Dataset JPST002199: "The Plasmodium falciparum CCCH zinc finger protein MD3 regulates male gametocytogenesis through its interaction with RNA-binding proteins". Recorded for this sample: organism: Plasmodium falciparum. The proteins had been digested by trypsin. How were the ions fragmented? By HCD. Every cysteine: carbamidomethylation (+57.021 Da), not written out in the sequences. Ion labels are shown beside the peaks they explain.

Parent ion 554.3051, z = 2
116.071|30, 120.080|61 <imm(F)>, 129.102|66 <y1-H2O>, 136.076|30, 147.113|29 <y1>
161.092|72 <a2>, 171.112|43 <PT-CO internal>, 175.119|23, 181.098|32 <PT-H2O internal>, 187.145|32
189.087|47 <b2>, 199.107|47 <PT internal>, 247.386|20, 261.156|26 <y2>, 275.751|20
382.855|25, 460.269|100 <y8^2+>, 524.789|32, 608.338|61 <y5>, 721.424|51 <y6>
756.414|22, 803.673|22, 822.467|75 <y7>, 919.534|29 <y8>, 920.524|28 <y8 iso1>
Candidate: TSPTISFLNK (99%)
Elemental formula: C50H82N12O16; Calculated monoisotopic mass: 1106.5972 Da; Explained intensity: 75%; Backbone bonds with an ion: 6 of 9